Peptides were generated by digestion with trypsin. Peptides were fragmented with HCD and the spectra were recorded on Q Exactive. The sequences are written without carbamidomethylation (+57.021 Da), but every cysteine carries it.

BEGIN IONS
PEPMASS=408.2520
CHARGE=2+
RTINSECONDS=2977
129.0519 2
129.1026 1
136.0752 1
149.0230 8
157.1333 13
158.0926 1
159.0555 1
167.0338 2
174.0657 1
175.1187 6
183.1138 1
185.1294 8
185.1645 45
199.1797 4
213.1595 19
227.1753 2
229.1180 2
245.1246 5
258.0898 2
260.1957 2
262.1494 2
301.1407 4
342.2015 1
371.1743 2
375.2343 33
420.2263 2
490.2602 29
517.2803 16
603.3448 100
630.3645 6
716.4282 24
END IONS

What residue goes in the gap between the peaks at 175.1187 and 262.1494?
The residue matching the gap of 87.0307 is serine (S), residue mass 87.0320.

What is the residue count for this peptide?
Peptide length = 7 residues.

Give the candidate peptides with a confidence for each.
1. VLLDLSR [99%]

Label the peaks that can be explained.
158.0926 [y_1-NH3], 175.1187 [y_1], 185.1645 [a_2], 199.1797 [int. LL-CO], 213.1595 [b_2], 227.1753 [int. LL], 229.1180 [int. LD], 245.1246 [y_2-NH3], 262.1494 [y_2], 342.2015 [int. LLD], 375.2343 [y_3], 490.2602 [y_4], 603.3448 [y_5], 716.4282 [y_6]

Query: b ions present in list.
b2.